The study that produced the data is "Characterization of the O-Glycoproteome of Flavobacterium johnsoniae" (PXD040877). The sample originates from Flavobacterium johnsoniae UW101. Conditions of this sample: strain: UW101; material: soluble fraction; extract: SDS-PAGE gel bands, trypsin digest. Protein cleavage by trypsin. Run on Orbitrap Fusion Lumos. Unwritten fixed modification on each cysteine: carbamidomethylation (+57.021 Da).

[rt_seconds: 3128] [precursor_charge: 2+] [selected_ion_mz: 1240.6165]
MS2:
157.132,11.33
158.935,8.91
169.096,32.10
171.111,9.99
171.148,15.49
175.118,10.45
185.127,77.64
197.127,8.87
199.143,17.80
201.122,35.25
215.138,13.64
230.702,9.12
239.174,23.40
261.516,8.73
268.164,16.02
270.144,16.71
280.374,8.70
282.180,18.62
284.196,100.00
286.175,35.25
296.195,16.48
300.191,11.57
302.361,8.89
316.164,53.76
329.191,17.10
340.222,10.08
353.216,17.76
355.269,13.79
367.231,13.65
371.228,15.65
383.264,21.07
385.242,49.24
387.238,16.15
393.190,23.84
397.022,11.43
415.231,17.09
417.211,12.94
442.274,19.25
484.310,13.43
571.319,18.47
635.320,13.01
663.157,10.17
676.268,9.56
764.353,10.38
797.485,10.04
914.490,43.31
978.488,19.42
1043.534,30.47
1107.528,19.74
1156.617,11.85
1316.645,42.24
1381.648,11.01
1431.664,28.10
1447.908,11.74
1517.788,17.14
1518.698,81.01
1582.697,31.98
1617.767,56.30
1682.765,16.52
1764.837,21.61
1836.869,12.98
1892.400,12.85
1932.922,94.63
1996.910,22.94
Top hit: LAVVTPAFVSDCLETLEEIAM[+15.9949]R (confidence 99%)
Formula: C108H178N26O36S2
Theoretical neutral mass: 2479.2338 Da
Explained intensity: 67%
Backbone bonds with an ion: 11 of 21
Protein match: Ferrochelatase (hemH, A5FLE0)
Location: 278-299
Organism: Flavobacterium johnsoniae
Residues whose order the peaks leave open: L1-A2, P6-V9, S10-L13, T15-L16, E18-I19, A20-M21
Explained peaks: 157.132 a2+; 175.118 y1+; 185.127 b2+; 270.144 internal-TPA; 282.180 internal-VVT-H2O; 284.196 b3+; 300.191 internal-VVT; 316.164 internal-PAF; 329.191 y3-CH4SO+; 355.269 a4+; 371.228 internal-AVVT; 383.264 b4+; 393.190 y3+; 415.231 internal-PAFV; 417.211 internal-TPAF; 442.274 y4-CH4SO+; 484.310 b5+; 571.319 y5-CH4SO+; 635.320 y5+; 764.353 y6+; 914.490 y8-CH4SO+; 978.488 y8+; 1043.534 y9-CH4SO+; 1107.528 y9+; 1156.617 y10-CH4SO+; 1316.645 y11-CH4SO+; 1431.664 y12-CH4SO+; 1518.698 y13-CH4SO+; 1582.697 y13+; 1617.767 y14-CH4SO+; 1764.837 y15-CH4SO+; 1932.922 y17-CH4SO+; 1996.910 y17+